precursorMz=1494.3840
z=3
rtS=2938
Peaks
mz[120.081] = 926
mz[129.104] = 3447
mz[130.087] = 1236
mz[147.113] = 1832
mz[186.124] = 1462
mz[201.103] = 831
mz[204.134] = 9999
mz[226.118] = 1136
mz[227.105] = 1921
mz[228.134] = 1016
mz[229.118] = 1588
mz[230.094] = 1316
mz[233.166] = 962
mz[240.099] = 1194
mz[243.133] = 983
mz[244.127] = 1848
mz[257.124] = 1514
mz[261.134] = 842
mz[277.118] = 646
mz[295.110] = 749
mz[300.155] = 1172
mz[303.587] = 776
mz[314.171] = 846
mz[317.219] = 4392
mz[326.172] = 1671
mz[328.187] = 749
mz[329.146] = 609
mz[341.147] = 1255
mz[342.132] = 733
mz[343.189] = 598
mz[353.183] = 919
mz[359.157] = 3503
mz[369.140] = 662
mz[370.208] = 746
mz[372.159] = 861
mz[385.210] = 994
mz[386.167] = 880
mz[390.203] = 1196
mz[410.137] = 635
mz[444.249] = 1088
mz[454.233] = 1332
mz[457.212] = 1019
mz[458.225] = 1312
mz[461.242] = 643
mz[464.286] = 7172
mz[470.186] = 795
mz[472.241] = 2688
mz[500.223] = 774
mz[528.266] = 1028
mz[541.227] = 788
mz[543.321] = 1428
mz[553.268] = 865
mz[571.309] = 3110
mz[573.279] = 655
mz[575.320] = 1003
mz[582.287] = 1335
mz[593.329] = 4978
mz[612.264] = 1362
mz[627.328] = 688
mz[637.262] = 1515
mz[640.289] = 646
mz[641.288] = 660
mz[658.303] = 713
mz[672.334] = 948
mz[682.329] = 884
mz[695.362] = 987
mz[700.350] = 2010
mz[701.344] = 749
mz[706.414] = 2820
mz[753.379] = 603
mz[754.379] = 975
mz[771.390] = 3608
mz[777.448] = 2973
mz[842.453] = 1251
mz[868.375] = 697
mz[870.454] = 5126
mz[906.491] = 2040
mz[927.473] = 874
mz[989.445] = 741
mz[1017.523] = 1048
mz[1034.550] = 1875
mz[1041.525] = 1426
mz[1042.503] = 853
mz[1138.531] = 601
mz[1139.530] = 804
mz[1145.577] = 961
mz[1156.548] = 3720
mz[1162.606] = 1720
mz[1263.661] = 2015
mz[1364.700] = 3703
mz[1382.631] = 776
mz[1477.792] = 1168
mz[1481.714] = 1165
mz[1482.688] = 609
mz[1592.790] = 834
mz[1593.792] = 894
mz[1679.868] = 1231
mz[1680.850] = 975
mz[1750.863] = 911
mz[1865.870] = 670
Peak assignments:
ion	m/z
y1 +K	147.11
y2 +G	204.13
y3 +I	317.22
y4 +F	464.29
y5 +E	593.33
y6 +L	706.41
y7 +A	777.45
y8 +E	906.49
y9 +Q	1034.55
y10 +Q	1162.61
y11 +T	1263.66
y12 +T	1364.70
y13 +I	1477.79
y15 +SD	1679.87
y16 +A	1750.86
b2 +DK	244.13
b3 +D	359.16
b4 +I	472.24
b5 +V	571.31
b6 +E	700.35
b7 +A	771.39
b8 +V	870.45
b9 +G	927.47
b10 +N	1041.53
b11 +D	1156.55
b13 +PE	1382.63
b14 +V	1481.71
y1-NH3	130.09
y2-H2O	186.12
y5-H2O	575.32
y9-NH3	1017.52
y10-NH3	1145.58
b2-H2O	226.12
b2-NH3	227.11
b3-H2O	341.15
b3-NH3	342.13
b4-H2O	454.23
b7-H2O	753.38
b11-H2O	1138.53
b11-NH3	1139.53
a4	444.25
VQ internal	228.13
DI internal	229.12
LE internal	243.13
QQ internal	257.12
EF internal	277.12
M(+15.99)F internal	295.11
VEA internal	300.16
EAL internal	314.17
PEV internal	326.17
DIV internal	328.19
QEA internal	329.15
QQI internal	370.21
QQE internal	386.17
LEF internal	390.20
M(+15.99)FD internal	410.14
ALEF internal	461.24
PEVQQ internal	582.29
imm(F)	120.08
Proposed sequence: DKDIVEAVGNDPEVQQIM(+15.99)FDNLEDASDITTQQEALEFIGK, probability 99%
PTMs: oxidation on M18
Formula: C192H302N48O73S
Calculated mass: 4480.1116 Da
Intensity explained: 74%
Cleavages seen: 27 of 39
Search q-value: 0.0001
Protein: DNA-directed RNA polymerase subunit beta (PF1564, Q8U0M3)
Taxon: Pyrococcus furiosus
Measured neutral mass: 4480.130 Da
Residues the ladder does not order: D1-K2, P12-E13, Q15-D24, S26-D27

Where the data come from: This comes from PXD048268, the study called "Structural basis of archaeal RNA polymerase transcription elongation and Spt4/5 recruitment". Species sampled: Pyrococcus furiosus. The sample: material: His-tag affinity eluate from cell lysate; genotype: His-tagged rpoD (RNA polymerase subunit D); treatment: pulldown bait: His-tagged RNA polymerase; time: 12 hours growth; medium: half-strength SME with yeast extract, peptone, pyruvate; setting: 95 °C, anaerobic. Peptides were generated by digestion with trypsin. Instrument used: Q Exactive HF.